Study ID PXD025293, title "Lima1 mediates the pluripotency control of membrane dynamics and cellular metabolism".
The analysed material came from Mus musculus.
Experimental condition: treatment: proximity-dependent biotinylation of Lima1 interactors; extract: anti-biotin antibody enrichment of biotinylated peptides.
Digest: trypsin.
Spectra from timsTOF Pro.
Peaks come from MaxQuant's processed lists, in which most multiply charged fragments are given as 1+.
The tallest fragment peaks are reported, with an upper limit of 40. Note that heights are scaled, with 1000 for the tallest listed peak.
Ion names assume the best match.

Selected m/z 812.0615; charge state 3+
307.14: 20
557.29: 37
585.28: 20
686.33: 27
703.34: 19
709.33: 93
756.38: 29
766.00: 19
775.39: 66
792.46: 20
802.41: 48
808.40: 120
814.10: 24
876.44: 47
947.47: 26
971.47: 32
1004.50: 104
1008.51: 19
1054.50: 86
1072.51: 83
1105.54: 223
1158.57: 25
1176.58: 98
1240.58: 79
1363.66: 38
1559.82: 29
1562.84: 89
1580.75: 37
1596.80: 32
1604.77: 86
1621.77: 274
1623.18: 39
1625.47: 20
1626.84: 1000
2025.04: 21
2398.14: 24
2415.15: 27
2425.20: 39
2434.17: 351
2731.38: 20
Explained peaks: 307.14: y2 +C(+57.02)K, 557.29: y4 +HI, 775.39: y6 +FA, 876.44: y7 +T, 947.47: y8 +A, 1004.50: y9 +G, 1105.54: y10 +T, 1176.58: y11 +A, 709.33: b6, 808.40: b7 +V, 971.47: b8 +Y, 1072.51: b9 +T, 1158.57: y11-H2O, 1008.51: b9-CH4SO, 1054.50: b9-H2O, 1240.58: b10-H2O, 2434.17: p
Assignment: PHLM(+15.99)DVVYTWATGATFAHIC(+57.02)K
Estimated probability: 95%
Chemical formula: C111H164N28O30S2
Error: +0.7 ppm
Matched intensity: 43%
Bond coverage: 12 of 20
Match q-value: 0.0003
Precursor neutral mass: 2433.163 Da
Residues the ladder does not order: P1-V6, F16-A17, H18-I19, C20-K21